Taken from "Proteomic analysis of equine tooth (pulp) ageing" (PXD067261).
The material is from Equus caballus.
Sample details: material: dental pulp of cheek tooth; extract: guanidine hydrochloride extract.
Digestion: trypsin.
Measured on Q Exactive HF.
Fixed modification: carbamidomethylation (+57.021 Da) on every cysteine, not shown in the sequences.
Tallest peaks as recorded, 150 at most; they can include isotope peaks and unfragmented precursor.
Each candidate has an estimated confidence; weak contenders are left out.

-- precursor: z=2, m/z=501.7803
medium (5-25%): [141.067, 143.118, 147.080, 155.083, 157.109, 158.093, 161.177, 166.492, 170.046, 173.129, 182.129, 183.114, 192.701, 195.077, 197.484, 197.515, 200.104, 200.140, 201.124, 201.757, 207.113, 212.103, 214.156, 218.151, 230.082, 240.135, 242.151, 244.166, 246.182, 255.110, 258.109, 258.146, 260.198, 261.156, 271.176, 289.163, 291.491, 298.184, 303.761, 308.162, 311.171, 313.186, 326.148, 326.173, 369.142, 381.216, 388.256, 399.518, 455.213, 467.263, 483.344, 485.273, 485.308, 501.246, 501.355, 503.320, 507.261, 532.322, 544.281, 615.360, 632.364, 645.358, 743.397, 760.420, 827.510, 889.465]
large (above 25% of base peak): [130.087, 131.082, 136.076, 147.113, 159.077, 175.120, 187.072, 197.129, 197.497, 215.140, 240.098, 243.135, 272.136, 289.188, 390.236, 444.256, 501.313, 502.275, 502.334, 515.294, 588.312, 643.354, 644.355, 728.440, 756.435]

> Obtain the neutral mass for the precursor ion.
By the relation M = (m/z − 1.00728) × 2, M is 1001.546 Da.

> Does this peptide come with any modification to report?
No, there is none to report.

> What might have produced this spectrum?
IEQELTAAK
Reliability: 99%
Other contenders: n/a

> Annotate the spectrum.
147.113 -> y1 | 218.151 -> y2 | 289.188 -> y3 | 390.236 -> y4 | 632.364 -> y6 | 760.420 -> y7 | 889.465 -> y8 | 243.135 -> b2 | 130.087 -> y1-NH3 | 200.140 -> y2-H2O | 201.124 -> y2-NH3 | 271.176 -> y3-H2O | 485.308 -> y5-H2O | 743.397 -> y7-NH3 | 215.140 -> a2
Likely also present: RSTVAQLVK/2 at m/z 501.31, with 246.182 -> y2 | 444.256 -> b4 | 515.294 -> b5 | 643.354 -> b6 | 756.435 -> b7